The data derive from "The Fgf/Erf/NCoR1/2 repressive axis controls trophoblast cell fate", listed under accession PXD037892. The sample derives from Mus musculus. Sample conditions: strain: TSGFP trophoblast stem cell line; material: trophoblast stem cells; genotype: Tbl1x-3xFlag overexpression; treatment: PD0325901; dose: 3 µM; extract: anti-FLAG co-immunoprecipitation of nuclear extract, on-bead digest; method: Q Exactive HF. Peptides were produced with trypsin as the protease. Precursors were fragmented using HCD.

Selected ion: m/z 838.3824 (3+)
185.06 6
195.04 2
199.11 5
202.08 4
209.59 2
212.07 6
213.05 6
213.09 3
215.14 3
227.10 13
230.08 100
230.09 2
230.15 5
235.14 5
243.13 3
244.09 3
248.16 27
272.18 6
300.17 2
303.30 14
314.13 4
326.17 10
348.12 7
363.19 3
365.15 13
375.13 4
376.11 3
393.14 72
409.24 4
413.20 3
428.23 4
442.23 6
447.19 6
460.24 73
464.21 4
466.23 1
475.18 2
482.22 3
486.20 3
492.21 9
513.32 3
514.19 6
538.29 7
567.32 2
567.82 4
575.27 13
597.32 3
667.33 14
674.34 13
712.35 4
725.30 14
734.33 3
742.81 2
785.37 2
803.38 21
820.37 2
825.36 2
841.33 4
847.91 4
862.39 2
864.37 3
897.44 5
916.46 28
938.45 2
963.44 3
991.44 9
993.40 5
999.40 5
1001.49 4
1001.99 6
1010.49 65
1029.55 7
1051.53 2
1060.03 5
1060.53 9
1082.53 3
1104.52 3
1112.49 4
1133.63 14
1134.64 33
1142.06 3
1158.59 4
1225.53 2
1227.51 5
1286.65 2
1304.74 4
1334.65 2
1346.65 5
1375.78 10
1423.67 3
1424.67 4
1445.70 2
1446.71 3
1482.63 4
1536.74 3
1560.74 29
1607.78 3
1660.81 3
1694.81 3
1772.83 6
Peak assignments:
248.16  y2+
363.19  y3+
460.24  y4+
575.27  y5+
674.34  y6+
803.38  y7+
916.46  y8+
1029.55  y9+
1158.59  y10+
1286.65  y11+
230.08  b2+
393.14  b3+
492.21  b4+
841.33  b7+
999.40  b9+
1112.49  b10+
1227.51  b11+
230.15  y2-H2O+
442.23  y4-H2O+
785.37  y7-H2O+
212.07  b2-H2O+
213.05  b2-NH3+
375.13  b3-H2O+
376.11  b3-NH3+
475.18  b4-NH3+
202.08  a2+
365.15  a3+
464.21  a4+
213.09  int DP
215.14  int EI-CO
243.13  int EI
244.09  int DQ
314.13  int PDT
Call: DNYVPEVSALDQEIIEVDPDTK + an aluminium ion in place of three protons (+23.958 Da) (site open)
Match confidence: 90%
Lower-ranked matches: none found
Source protein: Small ribosomal subunit protein eS17 (Rps17, P63276) | Residues: 82-103 | Precursor neutral mass: 2512.125 Da